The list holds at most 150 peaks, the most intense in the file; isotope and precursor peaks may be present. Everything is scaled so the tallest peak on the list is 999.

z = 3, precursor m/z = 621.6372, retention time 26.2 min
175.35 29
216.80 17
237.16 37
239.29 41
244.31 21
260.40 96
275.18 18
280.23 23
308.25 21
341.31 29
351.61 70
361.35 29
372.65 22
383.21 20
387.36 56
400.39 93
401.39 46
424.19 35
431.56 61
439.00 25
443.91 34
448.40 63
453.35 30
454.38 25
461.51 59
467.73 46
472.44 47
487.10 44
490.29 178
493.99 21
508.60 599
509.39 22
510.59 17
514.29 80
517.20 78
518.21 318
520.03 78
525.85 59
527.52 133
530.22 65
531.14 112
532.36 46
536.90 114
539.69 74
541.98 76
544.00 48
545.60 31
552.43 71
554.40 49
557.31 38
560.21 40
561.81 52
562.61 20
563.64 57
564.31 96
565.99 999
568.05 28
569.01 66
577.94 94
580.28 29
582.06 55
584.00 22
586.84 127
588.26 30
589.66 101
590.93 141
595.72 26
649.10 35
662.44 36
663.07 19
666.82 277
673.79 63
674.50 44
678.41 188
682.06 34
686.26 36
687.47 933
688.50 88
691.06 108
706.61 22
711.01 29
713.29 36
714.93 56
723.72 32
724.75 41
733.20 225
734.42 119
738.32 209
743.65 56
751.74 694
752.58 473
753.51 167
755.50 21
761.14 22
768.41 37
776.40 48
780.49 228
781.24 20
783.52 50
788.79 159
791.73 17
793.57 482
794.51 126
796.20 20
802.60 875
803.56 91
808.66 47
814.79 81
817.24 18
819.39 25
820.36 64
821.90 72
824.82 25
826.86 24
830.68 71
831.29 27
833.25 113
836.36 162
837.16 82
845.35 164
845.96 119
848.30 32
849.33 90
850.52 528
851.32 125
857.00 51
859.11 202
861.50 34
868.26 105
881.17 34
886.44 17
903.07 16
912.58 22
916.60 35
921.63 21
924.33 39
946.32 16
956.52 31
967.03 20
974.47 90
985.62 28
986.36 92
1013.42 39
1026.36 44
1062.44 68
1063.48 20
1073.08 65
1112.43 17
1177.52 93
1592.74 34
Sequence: [Carbamidomethyl]-RGETSGRVDDNEETIK (0.30)
Precursor neutral mass: 1861.890 Da
What each peak is:
- 260.40: y2
- 361.35: y3
- 490.29: y4
- 733.20: y6
- 848.30: y7
- 1062.44: y9
- 1592.74: y14
- 400.39: b3
- 588.26: b5
- 508.60: b9++
- 565.99: b10++
- 687.47: b12++
- 751.74: b13++
- 802.60: b14++
- 859.11: b15++
- 678.41: b12-H2O++
- 793.57: b14-H2O++
- 1063.48: y9 isotope

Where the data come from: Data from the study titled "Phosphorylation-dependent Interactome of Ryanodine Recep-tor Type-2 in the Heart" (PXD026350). The analysed material came from Mus musculus. Sample details: material: heart ventricle lysate. Digest: trypsin. Instrument: LTQ Orbitrap Discovery, CID. Fragment m/z values are accurate only to about 0.5.